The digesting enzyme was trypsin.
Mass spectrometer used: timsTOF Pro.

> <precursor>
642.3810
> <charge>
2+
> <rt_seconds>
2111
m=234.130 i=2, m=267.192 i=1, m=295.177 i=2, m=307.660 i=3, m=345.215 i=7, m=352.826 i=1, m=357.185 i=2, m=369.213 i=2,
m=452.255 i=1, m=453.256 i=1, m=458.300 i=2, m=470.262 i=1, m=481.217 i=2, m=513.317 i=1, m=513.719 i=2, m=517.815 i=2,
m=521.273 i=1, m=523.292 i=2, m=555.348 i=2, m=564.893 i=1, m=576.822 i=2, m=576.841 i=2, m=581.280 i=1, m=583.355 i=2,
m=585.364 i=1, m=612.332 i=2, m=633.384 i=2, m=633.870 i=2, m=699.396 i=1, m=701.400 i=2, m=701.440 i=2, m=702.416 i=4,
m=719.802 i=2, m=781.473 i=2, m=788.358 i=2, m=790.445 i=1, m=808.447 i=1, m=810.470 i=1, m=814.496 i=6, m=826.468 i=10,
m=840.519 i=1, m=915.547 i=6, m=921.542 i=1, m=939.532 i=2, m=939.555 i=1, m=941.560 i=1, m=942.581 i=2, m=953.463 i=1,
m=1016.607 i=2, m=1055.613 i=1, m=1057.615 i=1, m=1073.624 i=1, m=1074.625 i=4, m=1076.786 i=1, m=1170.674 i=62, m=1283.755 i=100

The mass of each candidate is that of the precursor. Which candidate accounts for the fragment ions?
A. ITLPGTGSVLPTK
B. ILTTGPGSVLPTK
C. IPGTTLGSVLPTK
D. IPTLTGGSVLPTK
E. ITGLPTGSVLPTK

C = IPGTTLGSVLPTK.

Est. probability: 99%
Assignments: 345.215 = y3, 458.300 = y4, 814.496 = y8, 915.547 = y9, 1016.607 = y10, 1073.624 = y11, 1170.674 = y12, 369.213 = b4, 470.262 = b5, 583.355 = b6, 826.468 = b9, 939.555 = b10, 1055.613 = y11-18, 576.841 = y12-18(2+), 452.255 = b5-18, 808.447 = b9-18, 921.542 = b10-18, 555.348 = a6, 633.384 = precursor-18(2+), 633.870 = precursor-17(2+), 1283.755 = precursor